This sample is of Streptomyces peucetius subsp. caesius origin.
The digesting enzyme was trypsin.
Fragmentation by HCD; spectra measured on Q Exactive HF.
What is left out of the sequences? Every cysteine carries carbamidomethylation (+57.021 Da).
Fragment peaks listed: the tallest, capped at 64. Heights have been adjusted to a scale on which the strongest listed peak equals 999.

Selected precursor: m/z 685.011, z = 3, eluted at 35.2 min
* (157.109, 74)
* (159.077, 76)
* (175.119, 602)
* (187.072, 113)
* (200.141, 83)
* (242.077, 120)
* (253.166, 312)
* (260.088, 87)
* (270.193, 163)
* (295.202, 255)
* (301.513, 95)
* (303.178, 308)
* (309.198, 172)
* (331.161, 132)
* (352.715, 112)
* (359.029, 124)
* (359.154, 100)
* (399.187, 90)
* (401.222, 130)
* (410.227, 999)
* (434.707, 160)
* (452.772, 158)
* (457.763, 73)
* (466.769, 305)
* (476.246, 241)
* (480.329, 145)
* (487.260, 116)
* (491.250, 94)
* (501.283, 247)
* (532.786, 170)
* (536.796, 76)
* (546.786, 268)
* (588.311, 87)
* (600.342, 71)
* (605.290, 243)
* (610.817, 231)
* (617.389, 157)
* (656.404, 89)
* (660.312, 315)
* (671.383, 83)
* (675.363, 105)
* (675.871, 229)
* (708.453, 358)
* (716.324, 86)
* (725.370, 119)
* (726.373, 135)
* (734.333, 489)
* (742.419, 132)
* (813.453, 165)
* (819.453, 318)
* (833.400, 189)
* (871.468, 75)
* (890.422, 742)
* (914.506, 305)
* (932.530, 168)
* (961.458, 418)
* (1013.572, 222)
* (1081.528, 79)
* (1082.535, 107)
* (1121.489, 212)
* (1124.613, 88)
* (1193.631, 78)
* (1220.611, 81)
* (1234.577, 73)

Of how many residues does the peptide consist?
18 residues long.

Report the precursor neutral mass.
The value is 2052.011 Da, the product of (m/z − 1.00728) and 3.

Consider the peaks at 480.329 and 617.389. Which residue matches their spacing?
The residue matching the gap of 137.060 is histidine (H), residue mass 137.059.

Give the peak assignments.
157.11 = y1-H2O | 175.12 = y1 | 253.17 = b2-NH3 | 270.19 = b2 | 309.20 = b5++ | 352.72 = b6++ | 359.15 = y6-NH3++ | 401.22 = b7-H2O++ | 410.23 = b7++ | 457.76 = b8-H2O++ | 466.77 = b8++ | 476.25 = y4 | 480.33 = b4 | 546.79 = b9++ | 605.29 = y5 | 610.82 = b11++ | 617.39 = b5 | 716.32 = y6-H2O | 734.33 = y6 | 819.45 = b7 | 833.40 = y7 | 890.42 = y8 | 932.53 = b8 | 961.46 = y9 | 1121.49 = y10 | 1220.61 = b11 | 1234.58 = y11

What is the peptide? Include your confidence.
{"LRPLHSDLCAGVEEATER": "99%"}

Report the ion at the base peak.
m/z: 410.227 | Ion: b7++ | Description: the first 7 residues (LRPLHSD), charge 2+

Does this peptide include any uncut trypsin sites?
None were missed.

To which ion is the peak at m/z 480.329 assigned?
The ion b4 gives the peak at m/z 480.329; it corresponds to the first 4 residues (LRPL), charge 1+.